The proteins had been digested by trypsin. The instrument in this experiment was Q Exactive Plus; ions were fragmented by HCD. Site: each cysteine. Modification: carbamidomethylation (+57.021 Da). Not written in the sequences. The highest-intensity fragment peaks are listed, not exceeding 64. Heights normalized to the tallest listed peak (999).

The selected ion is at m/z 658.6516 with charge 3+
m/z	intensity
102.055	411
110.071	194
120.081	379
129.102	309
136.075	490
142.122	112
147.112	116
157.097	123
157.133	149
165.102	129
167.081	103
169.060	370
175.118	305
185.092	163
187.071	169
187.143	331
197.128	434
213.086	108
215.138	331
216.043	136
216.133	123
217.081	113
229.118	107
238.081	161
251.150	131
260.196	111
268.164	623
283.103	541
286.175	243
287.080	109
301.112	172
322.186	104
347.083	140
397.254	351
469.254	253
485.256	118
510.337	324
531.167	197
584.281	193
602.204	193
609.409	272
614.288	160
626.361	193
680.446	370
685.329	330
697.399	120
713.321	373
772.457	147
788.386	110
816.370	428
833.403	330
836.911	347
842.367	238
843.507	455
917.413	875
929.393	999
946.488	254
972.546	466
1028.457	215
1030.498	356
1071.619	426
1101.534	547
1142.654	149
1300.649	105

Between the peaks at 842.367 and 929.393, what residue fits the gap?
Subtraction gives 87.026, which matches the residue mass of serine (S) (87.032).

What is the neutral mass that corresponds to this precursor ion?
1972.933 Da, where the mass equals 3 times (m/z − 1.00728).

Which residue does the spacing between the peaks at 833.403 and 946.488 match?
The gap is 113.085, which matches leucine or isoleucine (L/I), residue mass 113.084.

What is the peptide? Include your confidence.
SKYPDIELVSEEDFFR [firm, 99%]

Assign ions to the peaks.
102.06 -> imm E, 120.08 -> imm F, 136.08 -> imm Y, 175.12 -> y1+, 216.13 -> b2+, 322.19 -> y2+, 469.25 -> y3+, 584.28 -> y4+, 713.32 -> y5+, 816.37 -> b7-NH3+, 833.40 -> b7+, 842.37 -> y6+, 929.39 -> y7+, 946.49 -> b8+, 1028.46 -> y8+
Another precursor seems to contribute: EGNPSMGCAVEYAVLHLK [z=3] - 147.11 -> y1+, 187.07 -> b2+, 260.20 -> y2+, 301.11 -> b3+, 397.25 -> y3+, 510.34 -> y4+, 609.41 -> y5+, 680.45 -> y6+, 843.51 -> y7+, 972.55 -> y8+, 1071.62 -> y9+, 1142.65 -> y10+